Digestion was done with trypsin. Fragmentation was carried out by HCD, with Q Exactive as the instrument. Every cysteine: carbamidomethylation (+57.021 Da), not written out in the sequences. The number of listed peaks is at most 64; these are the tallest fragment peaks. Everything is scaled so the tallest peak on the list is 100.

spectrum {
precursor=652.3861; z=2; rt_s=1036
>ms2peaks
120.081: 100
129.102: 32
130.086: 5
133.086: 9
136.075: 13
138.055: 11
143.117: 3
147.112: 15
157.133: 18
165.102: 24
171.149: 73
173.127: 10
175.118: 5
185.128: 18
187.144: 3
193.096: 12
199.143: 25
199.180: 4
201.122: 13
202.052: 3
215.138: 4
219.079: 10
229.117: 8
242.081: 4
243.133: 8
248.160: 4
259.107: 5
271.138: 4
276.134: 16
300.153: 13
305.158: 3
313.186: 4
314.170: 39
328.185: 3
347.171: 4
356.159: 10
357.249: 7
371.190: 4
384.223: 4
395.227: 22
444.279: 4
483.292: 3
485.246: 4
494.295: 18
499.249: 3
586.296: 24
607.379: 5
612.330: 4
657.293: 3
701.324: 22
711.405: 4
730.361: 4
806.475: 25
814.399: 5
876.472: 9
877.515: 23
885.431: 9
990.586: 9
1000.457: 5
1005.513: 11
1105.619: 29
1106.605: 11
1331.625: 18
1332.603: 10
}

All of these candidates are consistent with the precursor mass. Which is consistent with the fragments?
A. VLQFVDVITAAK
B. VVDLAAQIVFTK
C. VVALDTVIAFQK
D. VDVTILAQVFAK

The answer is B. Count the b and y ions that match: 1 for A, 11 for B, 4 for C and 3 for D.

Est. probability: 99%
Annotated peaks:
147.112 → y1
248.160 → y2
395.227 → y3
494.295 → y4
607.379 → y5
806.475 → y7
877.515 → y8
990.586 → y9
1105.619 → y10
199.143 → b2
314.170 → b3
129.102 → y1-H2O
130.086 → y1-NH3
171.149 → a2
157.133 → int. LA-CO
185.128 → int. LA
201.122 → int. DL-CO
229.117 → int. DL
271.138 → int. AAQ
300.153 → int. DLA
313.186 → int. AQI
328.185 → int. VDL
371.190 → int. DLAA
384.223 → int. LAAQ
120.081 → imm F